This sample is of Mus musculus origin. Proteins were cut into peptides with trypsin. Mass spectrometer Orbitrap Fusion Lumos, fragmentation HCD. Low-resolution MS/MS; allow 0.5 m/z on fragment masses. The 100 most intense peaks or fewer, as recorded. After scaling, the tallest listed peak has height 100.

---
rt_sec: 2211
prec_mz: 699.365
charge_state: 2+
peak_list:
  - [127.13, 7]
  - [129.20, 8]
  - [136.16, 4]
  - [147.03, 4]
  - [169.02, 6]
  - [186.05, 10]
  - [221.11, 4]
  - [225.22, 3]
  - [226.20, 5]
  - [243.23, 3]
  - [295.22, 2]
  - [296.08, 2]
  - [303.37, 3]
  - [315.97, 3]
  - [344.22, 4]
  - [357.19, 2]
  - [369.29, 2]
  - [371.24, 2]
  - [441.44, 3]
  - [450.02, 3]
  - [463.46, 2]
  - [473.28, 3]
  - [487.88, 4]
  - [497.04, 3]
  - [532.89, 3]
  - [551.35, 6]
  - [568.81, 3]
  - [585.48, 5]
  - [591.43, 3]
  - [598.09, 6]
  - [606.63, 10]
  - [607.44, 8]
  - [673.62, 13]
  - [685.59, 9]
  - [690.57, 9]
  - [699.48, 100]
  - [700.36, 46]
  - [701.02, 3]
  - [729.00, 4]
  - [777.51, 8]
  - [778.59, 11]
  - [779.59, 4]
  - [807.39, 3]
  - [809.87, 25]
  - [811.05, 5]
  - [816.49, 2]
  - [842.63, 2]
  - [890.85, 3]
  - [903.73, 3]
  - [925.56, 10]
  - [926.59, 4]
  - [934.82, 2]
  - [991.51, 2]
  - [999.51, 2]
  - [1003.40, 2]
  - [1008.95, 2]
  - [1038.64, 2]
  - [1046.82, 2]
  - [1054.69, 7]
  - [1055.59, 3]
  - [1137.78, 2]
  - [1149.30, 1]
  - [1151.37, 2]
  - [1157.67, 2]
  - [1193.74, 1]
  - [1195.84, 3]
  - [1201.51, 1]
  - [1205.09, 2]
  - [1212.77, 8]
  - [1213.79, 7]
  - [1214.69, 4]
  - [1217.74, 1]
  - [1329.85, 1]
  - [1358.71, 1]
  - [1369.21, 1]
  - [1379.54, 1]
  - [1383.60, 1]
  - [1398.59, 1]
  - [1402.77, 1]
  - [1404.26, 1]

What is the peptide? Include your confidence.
{"GQGTEFNLTFRK": "almost certain, 99%"}

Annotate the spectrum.
778.59 [y6], 186.05 [b2], 925.56 [y7], 690.57 [p-H2O^2+], 1212.77 [y10], 129.20 [y1-H2O], 1213.79 [y10 M+1], 1054.69 [y8], 551.35 [y4], 169.02 [b2-NH3], 226.20 [b3-NH3], 779.59 [y6 M+1], 147.03 [y1], 926.59 [y7 M+1], 344.22 [b4], 225.22 [b3-H2O], 303.37 [y2], 1055.59 [y8 M+1], 243.23 [b3], 473.28 [b5], 463.46 [y7^2+]

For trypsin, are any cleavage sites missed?
1, after R11.

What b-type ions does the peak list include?
b2, b3, b4 and b5.

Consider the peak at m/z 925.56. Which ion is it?
Assignment for m/z 925.56: y7, i.e. the last 7 residues (FNLTFRK), charge 1+.